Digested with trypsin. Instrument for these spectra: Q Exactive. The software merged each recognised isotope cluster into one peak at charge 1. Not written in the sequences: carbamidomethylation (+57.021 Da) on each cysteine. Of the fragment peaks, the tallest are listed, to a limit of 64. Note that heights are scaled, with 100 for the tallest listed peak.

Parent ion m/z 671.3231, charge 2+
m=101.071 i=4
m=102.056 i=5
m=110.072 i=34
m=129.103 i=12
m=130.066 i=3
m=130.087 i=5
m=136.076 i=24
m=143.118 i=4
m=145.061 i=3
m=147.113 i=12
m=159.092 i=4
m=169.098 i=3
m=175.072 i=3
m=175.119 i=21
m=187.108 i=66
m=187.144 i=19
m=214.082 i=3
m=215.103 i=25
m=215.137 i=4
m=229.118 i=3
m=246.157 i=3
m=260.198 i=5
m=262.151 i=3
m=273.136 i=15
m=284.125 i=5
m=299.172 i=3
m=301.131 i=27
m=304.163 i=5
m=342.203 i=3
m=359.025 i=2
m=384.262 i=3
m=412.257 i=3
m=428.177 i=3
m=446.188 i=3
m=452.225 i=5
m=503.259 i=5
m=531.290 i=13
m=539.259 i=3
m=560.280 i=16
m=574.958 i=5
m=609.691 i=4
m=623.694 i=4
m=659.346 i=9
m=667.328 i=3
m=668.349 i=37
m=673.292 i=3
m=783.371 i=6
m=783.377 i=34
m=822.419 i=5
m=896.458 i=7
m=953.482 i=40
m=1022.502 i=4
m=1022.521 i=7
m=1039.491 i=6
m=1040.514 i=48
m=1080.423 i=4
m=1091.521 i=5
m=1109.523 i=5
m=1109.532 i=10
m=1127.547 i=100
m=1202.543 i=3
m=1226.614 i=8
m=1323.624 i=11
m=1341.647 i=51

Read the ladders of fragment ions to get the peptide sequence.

Neutral mass 1340.632 Da (precursor m/z 671.3231, 2+).

With water plus a proton (19.018) as the starting point, the y ladder from the C-terminus reads:
y1 175.119: +156.101 = R
y2 304.163: +129.044 = E
y4 531.290: +227.127 = a gap that could be A + R, or L/I + N, or Q + V
y5 668.349: +137.059 = H
y6 783.377: +115.028 = D
y7 896.458: +113.081 = L/I
y8 953.482: +57.024 = G
y9 1040.514: +87.032 = S
y10 1127.547: +87.033 = S
y11 1226.614: +99.067 = V
From the last y ion to the intact peptide (MH+): 115.02 = D

In the b series, reading runs from the N-terminus and begins at a proton (1.007):
b2 215.103: +214.096 = a gap that could be D + V
b 446.188: +231.085 = a gap that could be A + C(+57.02)

So far the sequence reads DVSSGLDH<227.127>ER, with masses in place of the unread parts. Each L may be isoleucine.

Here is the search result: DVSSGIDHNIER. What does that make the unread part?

NI weighs 227.127, for the gap of 227.127.
Whole peptide: calculated 1340.632 Da, measured 1340.632.

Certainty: very strong
Peak labels: immonium E 102.056, immonium H 110.072, internal SG 145.061, internal SS 175.072, y1+ 175.119, a2+ 187.108, b2+ 215.103, internal ID 229.118, b3-H2O+ 284.125, y2+ 304.163, b5-H2O+ 428.177, b5+ 446.188, y4+ 531.290, y5+ 668.349, y6+ 783.377, y7+ 896.458, y8+ 953.482, y9-H2O+ 1022.502, y9+ 1040.514, y10-H2O+ 1109.532, y10+ 1127.547, y11+ 1226.614, parent+ 1341.647